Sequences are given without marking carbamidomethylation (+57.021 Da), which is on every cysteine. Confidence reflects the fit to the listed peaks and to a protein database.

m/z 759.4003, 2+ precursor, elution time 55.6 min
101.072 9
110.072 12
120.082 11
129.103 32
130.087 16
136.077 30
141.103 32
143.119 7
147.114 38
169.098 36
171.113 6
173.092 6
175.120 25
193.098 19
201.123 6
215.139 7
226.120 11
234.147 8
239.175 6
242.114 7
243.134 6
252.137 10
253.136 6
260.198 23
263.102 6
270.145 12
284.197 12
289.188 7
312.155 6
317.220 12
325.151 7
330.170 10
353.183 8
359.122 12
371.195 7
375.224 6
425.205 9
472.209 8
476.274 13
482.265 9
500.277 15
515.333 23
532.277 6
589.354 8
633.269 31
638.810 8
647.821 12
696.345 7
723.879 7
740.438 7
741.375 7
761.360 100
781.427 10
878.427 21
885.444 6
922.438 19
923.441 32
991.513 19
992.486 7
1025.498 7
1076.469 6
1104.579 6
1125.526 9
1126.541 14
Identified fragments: y1 (147.114), y2 (260.198), y8 (878.427), y9 (991.513), y14^2 (723.879), b2 (169.098), b3 (226.120), y1-H2O (129.103), y1-NH3 (130.087), b12-H2O (1126.541), a2 (141.103), internal PGS (242.114), immonium Q (101.072)
Top candidate: APGSTLISSDQSNLK
Certainty: 0.99
Modified residues: none
Formula: C63H108N18O25
Calculated monoisotopic mass: 1516.7733 Da
Mass error: +8.4 ppm
Explained intensity: 30%
Bond coverage: 7 of 14
Species: Candida albicans
Measured neutral mass: 1516.786 Da

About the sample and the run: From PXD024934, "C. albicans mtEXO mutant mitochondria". The sample was taken from Candida albicans. Conditions of this sample: material: isolated mitochondria; extract: FASP trypsin digest. Proteolysis: trypsin. Instrument: LTQ Orbitrap Elite; fragmentation: HCD.